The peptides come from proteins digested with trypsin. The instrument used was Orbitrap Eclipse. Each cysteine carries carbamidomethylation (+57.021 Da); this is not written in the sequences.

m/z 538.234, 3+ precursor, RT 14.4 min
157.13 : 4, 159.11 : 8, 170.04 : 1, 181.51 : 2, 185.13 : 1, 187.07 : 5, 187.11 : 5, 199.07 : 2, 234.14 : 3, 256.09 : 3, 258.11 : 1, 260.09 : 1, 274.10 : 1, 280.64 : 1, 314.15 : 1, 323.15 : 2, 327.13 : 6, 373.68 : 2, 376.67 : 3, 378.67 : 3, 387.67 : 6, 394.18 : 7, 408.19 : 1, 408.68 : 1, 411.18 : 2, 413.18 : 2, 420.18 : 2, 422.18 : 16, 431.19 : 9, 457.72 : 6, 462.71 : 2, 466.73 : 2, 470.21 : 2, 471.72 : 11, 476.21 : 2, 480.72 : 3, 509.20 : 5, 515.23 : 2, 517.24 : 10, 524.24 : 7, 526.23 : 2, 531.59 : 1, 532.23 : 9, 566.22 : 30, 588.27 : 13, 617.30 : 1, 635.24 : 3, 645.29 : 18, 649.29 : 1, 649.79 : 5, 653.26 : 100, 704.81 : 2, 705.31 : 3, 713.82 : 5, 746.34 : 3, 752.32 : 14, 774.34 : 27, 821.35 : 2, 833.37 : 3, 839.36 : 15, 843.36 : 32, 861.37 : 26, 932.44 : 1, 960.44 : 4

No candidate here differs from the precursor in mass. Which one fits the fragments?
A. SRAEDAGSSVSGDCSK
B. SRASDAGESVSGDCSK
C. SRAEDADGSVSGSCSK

Option B, SRASDAGESVSGDCSK. In terms of matched b and y ions, the counts are 17 for A, 21 for B and 2 for C.

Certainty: 99%
Fragment assignments:
m/z 234.14: y2
m/z 394.18: y3
m/z 509.20: y4
m/z 566.22: y5
m/z 653.26: y6
m/z 327.13: y6^2+
m/z 752.32: y7
m/z 376.67: y7^2+
m/z 839.36: y8
m/z 420.18: y8^2+
m/z 517.24: b5
m/z 588.27: b6
m/z 645.29: b7
m/z 323.15: b7^2+
m/z 774.34: b8
m/z 387.67: b8^2+
m/z 861.37: b9
m/z 431.19: b9^2+
m/z 960.44: b10
m/z 480.72: b10^2+
m/z 524.24: b11^2+
m/z 635.24: y6-18
m/z 821.35: y8-18
m/z 411.18: y8-18^2+
m/z 314.15: b7-18^2+
m/z 378.67: b8-18^2+
m/z 843.36: b9-18
m/z 422.18: b9-18^2+
m/z 471.72: b10-18^2+
m/z 515.23: b11-18^2+
m/z 617.30: a7
m/z 746.34: a8
m/z 833.37: a9
m/z 932.44: a10
m/z 532.23: p-18^3+
m/z 159.11: int(SV-28)
m/z 187.07: int(DA)
m/z 187.11: int(SV)
m/z 256.09: int(ASD-18)
m/z 258.11: int(AGE)
m/z 260.09: int(SGD)
m/z 274.10: int(ASD)